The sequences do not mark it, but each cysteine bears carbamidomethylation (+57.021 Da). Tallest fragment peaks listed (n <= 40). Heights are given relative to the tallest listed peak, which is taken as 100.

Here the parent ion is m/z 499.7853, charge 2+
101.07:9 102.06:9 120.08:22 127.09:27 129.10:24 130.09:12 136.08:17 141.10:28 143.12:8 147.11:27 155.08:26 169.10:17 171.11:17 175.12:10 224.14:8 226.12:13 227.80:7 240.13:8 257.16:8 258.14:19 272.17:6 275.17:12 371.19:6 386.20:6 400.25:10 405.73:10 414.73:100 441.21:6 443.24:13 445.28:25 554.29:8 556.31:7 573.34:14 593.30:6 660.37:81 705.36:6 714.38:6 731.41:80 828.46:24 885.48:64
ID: IGPASQGLQK [near certain]
Molecular formula: C43H75N13O14 | Explained intensity: 86% | Bond coverage: 8 of 9 | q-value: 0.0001 | Organism: Mus musculus | Residues the ladder does not order: G7-L8
Identified fragments: 101.07 imm. Q, 127.09 GP-CO internal, 129.10 y1-H2O, 130.09 y1-NH3, 141.10 PA-CO internal, 143.12 a2, 147.11 y1, 155.08 GP internal, 169.10 PA internal, 171.11 b2, 226.12 GPA internal, 257.16 y2-H2O, 258.14 y2-NH3, 275.17 y2, 386.20 SQGL internal, 405.73 y8-H2O++, 414.73 y8++, 443.24 y9++, 445.28 y4, 554.29 b6, 556.31 y5-NH3, 573.34 y5, 593.30 b7-H2O, 660.37 y6, 714.38 y7-NH3, 731.41 y7, 828.46 y8, 885.48 y9

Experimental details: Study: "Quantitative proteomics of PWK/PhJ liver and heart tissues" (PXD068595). The sample analysed here came from Mus musculus. The digest was prepared with trypsin. Precursors were fragmented using HCD; instrument: Orbitrap Exploris 480.